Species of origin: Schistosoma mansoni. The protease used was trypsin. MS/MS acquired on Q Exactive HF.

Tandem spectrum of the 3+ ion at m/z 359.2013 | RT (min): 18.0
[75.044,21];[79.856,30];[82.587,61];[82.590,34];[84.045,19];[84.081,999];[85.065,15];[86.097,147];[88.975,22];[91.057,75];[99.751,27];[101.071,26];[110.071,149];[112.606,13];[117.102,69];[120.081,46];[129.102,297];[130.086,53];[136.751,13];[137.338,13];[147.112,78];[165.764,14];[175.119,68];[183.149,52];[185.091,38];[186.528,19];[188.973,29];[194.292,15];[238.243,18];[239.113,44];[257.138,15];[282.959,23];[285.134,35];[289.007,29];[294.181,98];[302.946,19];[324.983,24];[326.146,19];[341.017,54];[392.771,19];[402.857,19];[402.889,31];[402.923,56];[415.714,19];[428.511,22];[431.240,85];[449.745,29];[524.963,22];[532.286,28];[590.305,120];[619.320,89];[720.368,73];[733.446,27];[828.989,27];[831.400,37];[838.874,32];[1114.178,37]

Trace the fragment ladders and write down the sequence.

The precursor ion at m/z 359.2013 carries charge 3+, so its neutral mass is 1074.582 Da.

y ladder from the C-terminus, baseline water + proton = 19.018:
y1 147.112: +128.094 = K
y2 294.181: +147.069 = F
y3 431.240: +137.059 = H
y4 532.286: +101.046 = T
y5 619.320: +87.034 = S
y6 720.368: +101.048 = T
Beyond the last y ion, up to the whole peptide (MH+): 355.22 = residues not identified by this step

Result: {355.22}TSTHFK, incomplete where a mass is shown.

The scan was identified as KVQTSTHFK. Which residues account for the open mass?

355.22 Da is KVQ, whose residues add up to 355.222.
Whole peptide: calculated 1074.582 Da, measured 1074.582.

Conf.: 99%
Fragment matches:
- 147.11: y1
- 294.18: y2
- 431.24: y3
- 532.29: y4
- 619.32: y5
- 720.37: y6
- 129.10: y1-H2O
- 130.09: y1-NH3
- 831.40: y7-NH3
- 415.71: y7-H2O(2+)
- 326.15: int(STH)
- 84.05: imm Q-NH3
- 84.08: imm K-NH3
- 101.07: imm Q
- 110.07: imm H
- 120.08: imm F